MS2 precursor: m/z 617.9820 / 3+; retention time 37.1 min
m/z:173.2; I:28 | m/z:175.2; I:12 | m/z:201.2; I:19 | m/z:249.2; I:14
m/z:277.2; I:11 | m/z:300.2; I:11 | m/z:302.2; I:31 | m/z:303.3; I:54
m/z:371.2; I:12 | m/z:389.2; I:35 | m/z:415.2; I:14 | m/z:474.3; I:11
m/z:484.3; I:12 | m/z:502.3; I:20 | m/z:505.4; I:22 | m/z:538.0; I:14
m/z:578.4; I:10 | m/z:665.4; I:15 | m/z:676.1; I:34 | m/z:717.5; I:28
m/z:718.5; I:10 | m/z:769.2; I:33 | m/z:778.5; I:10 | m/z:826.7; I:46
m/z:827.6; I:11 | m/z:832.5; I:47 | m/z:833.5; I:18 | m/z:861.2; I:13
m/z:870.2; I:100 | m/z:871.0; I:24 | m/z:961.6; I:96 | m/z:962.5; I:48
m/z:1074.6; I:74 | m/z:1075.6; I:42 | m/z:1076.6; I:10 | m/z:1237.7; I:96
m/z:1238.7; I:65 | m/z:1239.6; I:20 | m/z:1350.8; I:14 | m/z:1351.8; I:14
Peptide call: ISDGEIYIEDVLSDKR [firm, 99%]
Formula: C80H130N20O30
Error: -1.1 ppm
Share of listed intensity explained: 83%
Bond coverage: 12 of 15
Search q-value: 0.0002
Observed mass: 1850.924 Da
Residues whose order the peaks leave open: G4-E5, V11-L12, S13-D14
Marked peaks:
173.2 → a2+
175.2 → y1+
201.2 → b2+
303.3 → y2+
474.3 → a5+
484.3 → b5-H2O+
502.3 → b5+
505.4 → y4+
538.0 → y9++
665.4 → b12-H2O++
676.1 → y11++
717.5 → y6+
718.5 → y6+ M+1
769.2 → y13++
778.5 → b7+
826.7 → y14++
832.5 → y7+
833.5 → y7+ M+1
861.2 → y15-H2O++
870.2 → y15++
961.6 → y8+
962.5 → y8+ M+1
1074.6 → y9+
1075.6 → y9+ M+1
1237.7 → y10+
1238.7 → y10+ M+1
1350.8 → y11+
1351.8 → y11+ M+1

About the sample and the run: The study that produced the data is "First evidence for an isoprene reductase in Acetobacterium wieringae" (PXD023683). The sample was digested using trypsin. The instrument was Orbitrap Fusion Lumos, and the fragmentation method was HCD. Fragments were measured at unit resolution, so match them within 0.5 m/z.